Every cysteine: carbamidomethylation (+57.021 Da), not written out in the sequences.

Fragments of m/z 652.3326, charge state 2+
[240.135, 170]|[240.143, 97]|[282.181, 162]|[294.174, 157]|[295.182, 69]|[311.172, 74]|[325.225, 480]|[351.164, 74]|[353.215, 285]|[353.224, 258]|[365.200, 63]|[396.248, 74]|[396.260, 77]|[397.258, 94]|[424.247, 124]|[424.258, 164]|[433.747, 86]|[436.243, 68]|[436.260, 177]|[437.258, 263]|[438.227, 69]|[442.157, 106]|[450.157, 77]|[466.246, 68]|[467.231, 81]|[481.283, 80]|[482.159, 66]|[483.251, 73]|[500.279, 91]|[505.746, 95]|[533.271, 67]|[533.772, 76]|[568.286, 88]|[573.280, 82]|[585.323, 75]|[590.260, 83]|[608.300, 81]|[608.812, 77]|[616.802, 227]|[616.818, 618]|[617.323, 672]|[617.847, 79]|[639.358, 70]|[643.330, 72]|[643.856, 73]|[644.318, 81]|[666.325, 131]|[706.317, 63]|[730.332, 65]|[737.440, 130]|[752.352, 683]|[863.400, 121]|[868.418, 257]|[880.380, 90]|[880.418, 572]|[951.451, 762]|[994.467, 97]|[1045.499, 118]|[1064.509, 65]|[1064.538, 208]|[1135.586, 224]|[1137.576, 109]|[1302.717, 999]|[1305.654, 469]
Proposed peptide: APALAQSNDAAFK, probability 99%
Chemical formula: C57H90N16O19; Bonds covered: 8 of 12; Protein match: SIMPL family protein (CCNA_02378, A0A0H3CAI1); Position in protein: 27-39; Termini: one end was not made by the enzyme; Order not fixed by the main ion series: N8-D9, A10-K13
Assignments: y4 at 436.26; y7 at 752.35; y8 at 880.42; y9 at 951.45; y10 at 1064.54; y11 at 1135.59; y11^2 at 568.29; y12^2 at 616.82; b3 at 240.14; b4 at 353.22; b5 at 424.26; b7 at 639.36; b9 at 868.42; y5-H2O at 533.27; y8-NH3 at 863.40; y9-H2O^2 at 467.23; y12-NH3^2 at 608.30; a4 at 325.23; a5 at 396.26; precursor-H2O^2 at 643.33; int PAL at 282.18; y12^2 13C at 617.32

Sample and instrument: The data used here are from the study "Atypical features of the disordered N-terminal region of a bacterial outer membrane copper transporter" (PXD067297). The sample comes from Caulobacter vibrioides NA1000. Conditions of this sample: strain: NA1000; medium: PYE. Proteins were cut into peptides with trypsin. MS used: timsTOF Pro.